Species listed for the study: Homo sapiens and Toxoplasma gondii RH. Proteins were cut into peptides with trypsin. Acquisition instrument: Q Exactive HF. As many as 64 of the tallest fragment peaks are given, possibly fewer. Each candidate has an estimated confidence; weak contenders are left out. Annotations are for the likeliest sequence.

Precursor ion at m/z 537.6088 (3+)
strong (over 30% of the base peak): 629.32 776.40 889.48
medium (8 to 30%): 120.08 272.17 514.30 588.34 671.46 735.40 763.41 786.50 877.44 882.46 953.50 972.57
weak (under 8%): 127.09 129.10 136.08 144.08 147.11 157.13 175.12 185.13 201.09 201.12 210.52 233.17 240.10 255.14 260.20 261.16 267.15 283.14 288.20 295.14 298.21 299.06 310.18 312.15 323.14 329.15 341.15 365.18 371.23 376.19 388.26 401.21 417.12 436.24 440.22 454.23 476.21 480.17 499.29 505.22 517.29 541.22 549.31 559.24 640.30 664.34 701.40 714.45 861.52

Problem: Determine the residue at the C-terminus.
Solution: That is lysine (K).

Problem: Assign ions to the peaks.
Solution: 147.11: y(1); 260.20: y(2); 388.26: y(3); 517.29: y(4); 588.34: y(5); 735.40: y(6); 882.46: y(7); 953.50: y(8); 201.09: b(2); 559.24: b(5); 129.10: y(1)-H2O; 371.23: y(3)-NH3; 499.29: y(4)-H2O; 541.22: b(5)-H2O; 640.30: b(6)-H2O; 329.15: int. AEQ; 120.08: imm. F

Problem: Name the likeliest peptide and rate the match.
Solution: AEEQTVAFFAEQLK (confidence 99%)
Likely also present: ALLFDLEPR (2+, m/z 537.30): 175.12: y(1); 185.13: b(2); 272.17: y(2); 298.21: b(3); 401.21: y(3); 514.30: y(4); 629.32: y(5); 776.40: y(6); 889.48: y(7)